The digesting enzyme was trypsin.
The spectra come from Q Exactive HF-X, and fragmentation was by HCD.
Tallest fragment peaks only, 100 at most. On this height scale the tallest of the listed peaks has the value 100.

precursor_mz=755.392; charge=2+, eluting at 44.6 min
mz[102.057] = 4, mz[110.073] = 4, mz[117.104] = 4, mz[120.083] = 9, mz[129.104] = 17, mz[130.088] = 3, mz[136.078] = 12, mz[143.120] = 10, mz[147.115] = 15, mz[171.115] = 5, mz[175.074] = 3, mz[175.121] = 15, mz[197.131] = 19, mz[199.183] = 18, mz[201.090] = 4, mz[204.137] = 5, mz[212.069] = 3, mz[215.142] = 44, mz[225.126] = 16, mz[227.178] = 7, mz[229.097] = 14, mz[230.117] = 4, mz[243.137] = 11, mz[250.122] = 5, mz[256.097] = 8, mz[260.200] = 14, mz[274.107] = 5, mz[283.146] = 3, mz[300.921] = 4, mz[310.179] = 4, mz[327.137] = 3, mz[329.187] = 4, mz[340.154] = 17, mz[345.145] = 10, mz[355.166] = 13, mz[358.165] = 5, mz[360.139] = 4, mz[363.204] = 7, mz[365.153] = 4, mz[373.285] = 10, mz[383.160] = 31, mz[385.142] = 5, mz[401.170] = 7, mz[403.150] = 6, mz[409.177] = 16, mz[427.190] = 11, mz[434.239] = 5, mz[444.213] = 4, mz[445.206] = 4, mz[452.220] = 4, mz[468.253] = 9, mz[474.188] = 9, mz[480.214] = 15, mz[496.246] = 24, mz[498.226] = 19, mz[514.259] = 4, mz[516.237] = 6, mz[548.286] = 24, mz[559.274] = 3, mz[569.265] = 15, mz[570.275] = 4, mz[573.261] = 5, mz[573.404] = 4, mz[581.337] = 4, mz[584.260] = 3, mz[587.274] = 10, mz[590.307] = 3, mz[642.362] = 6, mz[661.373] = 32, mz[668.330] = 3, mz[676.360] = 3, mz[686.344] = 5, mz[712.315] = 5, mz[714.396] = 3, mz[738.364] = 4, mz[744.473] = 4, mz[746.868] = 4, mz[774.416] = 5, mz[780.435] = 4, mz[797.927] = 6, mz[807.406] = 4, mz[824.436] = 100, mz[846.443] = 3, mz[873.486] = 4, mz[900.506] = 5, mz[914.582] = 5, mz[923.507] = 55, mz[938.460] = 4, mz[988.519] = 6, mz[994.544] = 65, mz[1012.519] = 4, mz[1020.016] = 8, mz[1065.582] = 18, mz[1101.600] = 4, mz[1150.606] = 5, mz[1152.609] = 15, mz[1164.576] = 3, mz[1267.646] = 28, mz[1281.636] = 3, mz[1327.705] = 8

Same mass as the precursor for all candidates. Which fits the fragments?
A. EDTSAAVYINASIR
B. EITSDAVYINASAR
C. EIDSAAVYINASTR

Answer: C, EIDSAAVYINASTR. The b and y ion matches total 1 for A, 3 for B and 16 for C.

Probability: 99%
Assigned peaks: 102.057 a_1, 136.078 imm Y, 143.120 int. AV-CO, 171.115 int. AV, 175.121 y_1, 215.142 a_2, 225.126 b_2-H2O, 230.117 int. SAA, 243.137 b_2, 256.097 int. DSA-H2O, 274.107 int. DSA, 329.187 int. SAAV, 340.154 b_3-H2O, 345.145 int. DSAA, 358.165 b_3, 363.204 y_3, 427.190 b_4-H2O, 434.239 y_4, 498.226 b_5-H2O, 516.237 b_5, 548.286 y_5, 569.265 b_6-H2O, 587.274 b_6, 661.373 y_6, 668.330 b_7-H2O, 686.344 b_7, 807.406 y_7-NH3, 824.436 y_7, 923.507 y_8, 994.544 y_9, 1065.582 y_10, 1152.609 y_11, 1267.646 y_12